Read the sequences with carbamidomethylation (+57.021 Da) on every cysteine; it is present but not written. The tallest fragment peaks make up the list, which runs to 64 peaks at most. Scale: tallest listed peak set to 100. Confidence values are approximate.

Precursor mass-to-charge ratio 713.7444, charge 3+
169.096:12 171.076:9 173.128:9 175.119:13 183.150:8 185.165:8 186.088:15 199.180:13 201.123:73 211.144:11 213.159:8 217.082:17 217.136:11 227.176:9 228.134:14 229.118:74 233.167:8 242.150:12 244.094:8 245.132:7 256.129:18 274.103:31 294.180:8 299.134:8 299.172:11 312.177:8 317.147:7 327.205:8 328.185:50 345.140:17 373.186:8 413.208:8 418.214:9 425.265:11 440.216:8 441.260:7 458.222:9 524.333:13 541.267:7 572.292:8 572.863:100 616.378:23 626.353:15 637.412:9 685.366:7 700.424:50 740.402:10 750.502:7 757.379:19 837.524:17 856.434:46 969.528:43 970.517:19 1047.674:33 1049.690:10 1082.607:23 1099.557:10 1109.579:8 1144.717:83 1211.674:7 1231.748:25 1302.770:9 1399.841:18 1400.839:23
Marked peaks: 175.12 is y1, 312.18 is y2, 425.27 is y3, 524.33 is y4, 637.41 is y5, 750.50 is y6, 837.52 is y7, 1047.67 is y9, 1144.72 is y10, 572.86 is y10++, 1231.75 is y11, 616.38 is y11++, 1399.84 is y13, 700.42 is y13++, 229.12 is b2, 328.19 is b3, 626.35 is b6, 740.40 is b7, 201.12 is a2, 169.10 is internal PA, 183.15 is internal PI-CO, 185.17 is internal IV-CO, 186.09 is internal NA, 199.18 is internal LL-CO, 211.14 is internal PI, 213.16 is internal IV, 227.18 is internal LL, 228.13 is internal IN, 256.13 is internal PAS, 299.17 is internal INA, 327.21 is internal VIN, 1400.84 is y13 M+1
Peptide: DIVINANPASPPISLLVLHR
Estimated confidence: high
Mods: none
Molecular formula: C97H163N27O27
Matched intensity: 65%
Cleavages seen: 14 of 19
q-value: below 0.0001
Neutral mass: 2138.211 Da
Residues whose order the peaks leave open: D1-I2, I4-A6, P8-A9, P12-I13

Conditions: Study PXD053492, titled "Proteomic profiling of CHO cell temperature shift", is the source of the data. The sample originates from Cricetulus griseus. The study asks how lowering culture temperature changes the proteome of a monoclonal antibody-producing CHO-K1 cell line. Shake-flask cultures were grown at 37 °C, and after 48 h some flasks were shifted to 31 °C while the others stayed at 37 °C. Cells were sampled for label-free LC-MS/MS proteomics. Protease: trypsin. Setup: Orbitrap Eclipse, HCD.